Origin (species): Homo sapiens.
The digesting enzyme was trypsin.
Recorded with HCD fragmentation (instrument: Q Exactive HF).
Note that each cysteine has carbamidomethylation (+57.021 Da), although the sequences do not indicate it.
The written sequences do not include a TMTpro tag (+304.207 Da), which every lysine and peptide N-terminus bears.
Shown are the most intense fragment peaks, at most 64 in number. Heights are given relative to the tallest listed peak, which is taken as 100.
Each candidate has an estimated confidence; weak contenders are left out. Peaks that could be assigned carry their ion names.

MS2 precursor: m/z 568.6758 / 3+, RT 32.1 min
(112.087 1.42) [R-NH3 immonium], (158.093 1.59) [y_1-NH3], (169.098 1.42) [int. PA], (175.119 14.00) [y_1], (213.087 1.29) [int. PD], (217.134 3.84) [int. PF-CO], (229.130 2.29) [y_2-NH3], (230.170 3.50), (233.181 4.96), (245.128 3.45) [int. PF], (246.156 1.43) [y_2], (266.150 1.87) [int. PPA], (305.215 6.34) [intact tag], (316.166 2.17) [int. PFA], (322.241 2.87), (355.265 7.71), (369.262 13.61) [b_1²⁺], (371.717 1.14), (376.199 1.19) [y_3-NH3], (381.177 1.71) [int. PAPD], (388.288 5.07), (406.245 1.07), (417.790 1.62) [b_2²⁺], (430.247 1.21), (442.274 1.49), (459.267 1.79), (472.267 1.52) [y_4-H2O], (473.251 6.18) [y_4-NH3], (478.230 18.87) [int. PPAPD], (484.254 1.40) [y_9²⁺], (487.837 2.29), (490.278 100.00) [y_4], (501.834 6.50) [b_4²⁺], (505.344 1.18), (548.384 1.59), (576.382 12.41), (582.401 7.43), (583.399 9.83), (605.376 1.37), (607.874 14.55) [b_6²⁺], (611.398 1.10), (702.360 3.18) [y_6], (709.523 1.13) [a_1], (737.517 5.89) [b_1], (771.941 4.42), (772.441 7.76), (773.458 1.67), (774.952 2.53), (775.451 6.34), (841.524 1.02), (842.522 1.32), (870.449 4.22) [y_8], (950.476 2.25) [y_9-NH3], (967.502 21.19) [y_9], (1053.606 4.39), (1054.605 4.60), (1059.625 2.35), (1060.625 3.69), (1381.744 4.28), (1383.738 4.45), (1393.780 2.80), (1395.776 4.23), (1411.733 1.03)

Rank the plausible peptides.
KPPAPDPFAR
Est. probability: 99%
Other candidates: nothing close

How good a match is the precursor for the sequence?
m/z calculated: 568.6745. Resulting error: +2.3 ppm.

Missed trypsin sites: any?
No, none.